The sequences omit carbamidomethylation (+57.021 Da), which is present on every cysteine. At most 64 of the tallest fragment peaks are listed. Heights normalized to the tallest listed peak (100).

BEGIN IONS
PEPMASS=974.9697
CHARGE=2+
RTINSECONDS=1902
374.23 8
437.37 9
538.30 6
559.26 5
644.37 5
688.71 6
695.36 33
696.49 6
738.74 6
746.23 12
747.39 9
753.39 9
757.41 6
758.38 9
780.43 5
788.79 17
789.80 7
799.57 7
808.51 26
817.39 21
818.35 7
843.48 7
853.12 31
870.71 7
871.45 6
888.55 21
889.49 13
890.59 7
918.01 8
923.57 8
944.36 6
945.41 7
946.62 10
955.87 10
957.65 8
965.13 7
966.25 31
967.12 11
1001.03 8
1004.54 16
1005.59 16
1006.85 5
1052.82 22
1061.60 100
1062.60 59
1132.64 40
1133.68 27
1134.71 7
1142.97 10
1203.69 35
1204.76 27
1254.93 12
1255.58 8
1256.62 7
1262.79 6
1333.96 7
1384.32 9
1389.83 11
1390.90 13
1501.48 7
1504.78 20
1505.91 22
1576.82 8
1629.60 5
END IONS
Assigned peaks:
* 1061.60 = y9
* 1062.60 = y9 isotope
* 1132.64 = y10
* 1203.69 = y11
* 695.36 = y5
* 853.12 = y16^2
* 966.25 = p-H2O^2
* 1133.68 = y10 isotope
* 1204.76 = y11 isotope
* 808.51 = y6
* 1505.91 = y14 isotope
* 817.39 = b8
* 888.55 = b9
* 1504.78 = y14
* 1004.54 = y8
* 746.23 = b7
* 1389.83 = y13
* 437.37 = y3
* 374.23 = b3
* 945.41 = b10
* 818.35 = b8 isotope
* 696.49 = y5 isotope
* 871.45 = b9-NH3
Peptide call: MIEAN[Deamidated]GEAAGPVIEEYVR
Match confidence: moderate, 70%
Other possibilities: something unlisted [very low, 30%]

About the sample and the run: The sample material stems from Eubacterium limosum. The sample was digested using trypsin. Measured on Orbitrap Fusion. Fragment tolerance: 0.5 m/z.